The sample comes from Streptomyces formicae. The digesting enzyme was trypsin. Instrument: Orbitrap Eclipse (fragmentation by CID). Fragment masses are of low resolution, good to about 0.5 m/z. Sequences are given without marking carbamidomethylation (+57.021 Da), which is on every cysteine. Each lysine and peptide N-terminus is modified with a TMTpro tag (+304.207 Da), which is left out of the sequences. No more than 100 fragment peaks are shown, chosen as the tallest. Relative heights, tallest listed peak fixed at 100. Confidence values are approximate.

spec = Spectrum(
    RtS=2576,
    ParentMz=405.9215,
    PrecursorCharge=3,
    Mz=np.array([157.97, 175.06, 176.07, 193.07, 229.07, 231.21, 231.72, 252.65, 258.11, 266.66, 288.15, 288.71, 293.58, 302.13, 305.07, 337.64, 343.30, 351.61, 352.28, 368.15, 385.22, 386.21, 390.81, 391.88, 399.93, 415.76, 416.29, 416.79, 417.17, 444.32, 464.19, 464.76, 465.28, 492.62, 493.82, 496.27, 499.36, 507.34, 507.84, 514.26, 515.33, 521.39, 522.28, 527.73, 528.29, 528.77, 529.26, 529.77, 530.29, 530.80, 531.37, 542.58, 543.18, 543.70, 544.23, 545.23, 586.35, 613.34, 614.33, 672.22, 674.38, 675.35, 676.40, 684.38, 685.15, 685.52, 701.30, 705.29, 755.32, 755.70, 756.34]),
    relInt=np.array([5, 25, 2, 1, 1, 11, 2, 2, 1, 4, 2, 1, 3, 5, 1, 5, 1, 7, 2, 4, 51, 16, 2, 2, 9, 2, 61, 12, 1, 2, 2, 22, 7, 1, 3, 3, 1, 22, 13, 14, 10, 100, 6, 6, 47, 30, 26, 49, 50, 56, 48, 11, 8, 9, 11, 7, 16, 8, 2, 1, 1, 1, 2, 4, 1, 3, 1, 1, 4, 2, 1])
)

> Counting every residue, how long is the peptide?
8 residues.

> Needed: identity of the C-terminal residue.
It is arginine (R).

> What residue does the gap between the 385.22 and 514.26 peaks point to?
gap=129.04; residue=glutamate (E); residue mass=129.04

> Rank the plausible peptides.
RAAVEPLR (0.99)

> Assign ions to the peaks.
y1-NH3 = 157.97 | y1 = 175.06 | b1(2+) = 231.21 | b2(2+) = 266.66 | y2 = 288.15 | b3(2+) = 302.13 | b4(2+) = 351.61 | y3-NH3 = 368.15 | y3 = 385.22 | y3 M+1 = 386.21 | p-H2O(3+) = 399.93 | b5(2+) = 416.29 | b6(2+) = 464.76 | y4-H2O = 496.27 | y4 = 514.26 | b7(2+) = 521.39 | b3-NH3 = 586.35 | y5 = 613.34 | y5 M+1 = 614.33 | y7 = 755.32

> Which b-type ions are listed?
b1, b2, b3, b4, b5, b6 and b7.

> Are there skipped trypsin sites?
The sequence shows 1: after R1.